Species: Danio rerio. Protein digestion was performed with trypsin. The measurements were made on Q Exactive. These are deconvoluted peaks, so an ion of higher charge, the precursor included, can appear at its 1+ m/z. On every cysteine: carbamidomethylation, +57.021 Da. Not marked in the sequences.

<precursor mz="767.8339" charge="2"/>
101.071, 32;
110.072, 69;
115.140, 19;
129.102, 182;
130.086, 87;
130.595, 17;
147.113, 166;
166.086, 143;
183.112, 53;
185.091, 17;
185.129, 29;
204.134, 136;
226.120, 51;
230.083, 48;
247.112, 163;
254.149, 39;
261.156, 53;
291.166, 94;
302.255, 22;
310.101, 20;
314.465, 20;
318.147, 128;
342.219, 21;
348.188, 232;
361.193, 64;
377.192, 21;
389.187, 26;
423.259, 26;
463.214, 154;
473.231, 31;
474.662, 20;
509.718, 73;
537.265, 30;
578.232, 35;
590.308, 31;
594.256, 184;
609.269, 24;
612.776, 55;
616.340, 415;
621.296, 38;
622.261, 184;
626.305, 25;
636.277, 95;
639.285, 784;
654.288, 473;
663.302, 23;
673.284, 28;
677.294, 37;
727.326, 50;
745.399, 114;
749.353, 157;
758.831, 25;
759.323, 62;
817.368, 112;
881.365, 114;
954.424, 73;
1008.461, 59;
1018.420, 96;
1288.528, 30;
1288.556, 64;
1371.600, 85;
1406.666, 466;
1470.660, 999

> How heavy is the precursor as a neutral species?
The calculation (m/z − 1.00728) × 2 returns 1533.653 Da.

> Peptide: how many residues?
It contains 15 residues.

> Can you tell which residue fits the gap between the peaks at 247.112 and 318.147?
Gap 71.035: alanine (A), residue mass 71.037.

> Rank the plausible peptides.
{"VM[+15.9949]AAQHGM[+15.9949]VDDGSGK": "99%"}

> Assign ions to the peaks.
Q immonium at 101.07, H immonium at 110.07, y1-H2O at 129.10, y1-NH3 at 130.09, y1 at 147.11, b2-CH4SO at 183.11, y2 at 204.13, b2 at 247.11, b3-CH4SO at 254.15, y3 at 291.17, b3 at 318.15, y4 at 348.19, a4 at 361.19, b4 at 389.19, y5 at 463.21, y10 2+ at 509.72, b6-CH4SO at 590.31, y12 2+ at 609.27, parent-H2O 2+ at 758.83, parent-NH3 2+ at 759.32, y9-CH4SO at 817.37, y9 at 881.37, y10-CH4SO at 954.42, b10-CH4SO at 1008.46, y10 at 1018.42, y13 at 1288.56, y14-CH4SO at 1371.60

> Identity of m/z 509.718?
m/z 509.718 is assigned as y10 2+, that is, the last 10 residues (HGMVDDGSGK), charge 2+.

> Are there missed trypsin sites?
No.

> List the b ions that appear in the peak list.
b2, b3 and b4.